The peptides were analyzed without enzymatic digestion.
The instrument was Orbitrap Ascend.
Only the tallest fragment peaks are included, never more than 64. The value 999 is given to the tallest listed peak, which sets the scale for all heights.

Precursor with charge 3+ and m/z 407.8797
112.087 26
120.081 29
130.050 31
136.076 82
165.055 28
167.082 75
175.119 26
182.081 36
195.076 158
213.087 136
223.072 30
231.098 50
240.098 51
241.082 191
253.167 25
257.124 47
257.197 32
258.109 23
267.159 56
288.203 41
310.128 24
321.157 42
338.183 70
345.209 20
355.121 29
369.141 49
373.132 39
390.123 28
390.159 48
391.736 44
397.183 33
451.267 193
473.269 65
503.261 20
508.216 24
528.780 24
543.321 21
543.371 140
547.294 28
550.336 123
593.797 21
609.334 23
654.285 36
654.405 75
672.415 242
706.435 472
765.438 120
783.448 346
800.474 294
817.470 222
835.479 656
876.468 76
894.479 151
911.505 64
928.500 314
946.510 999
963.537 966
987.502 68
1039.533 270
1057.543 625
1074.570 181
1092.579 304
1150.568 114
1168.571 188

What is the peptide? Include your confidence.
EEQERVLRY
Confidence: very high

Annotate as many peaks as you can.
R-NH3 immonium (112.087), Y immonium (136.076), y1 (182.081), a2 (231.098), internal-EQ-H2O (240.098), b2-H2O (241.082), internal-EQ (258.109), y4-NH3^2 (267.159), y2-NH3 (321.157), y2 (338.183), y5-NH3^2 (345.209), b3-H2O (369.141), y3 (451.267), y7-H2O^2 (473.269), y4 (550.336), b5-H2O (654.285), y5 (706.435), y6-H2O (817.470), y6 (835.479), y7-NH3 (946.510), y7 (963.537), y8-H2O (1074.570), y8 (1092.579)

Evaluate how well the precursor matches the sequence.
The mass error is +1.9 ppm, as the calculated m/z is 407.8789.

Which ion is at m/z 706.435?
The ion at m/z 706.435 is y5, corresponding to the last 5 residues (RVLRY), charge 1+.

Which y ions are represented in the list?
y1, y2, y3, y4, y5, y6, y7 and y8.

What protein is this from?
R3H domain-containing protein 4 (R3HDM4, Q96D70), residues 128 to 136.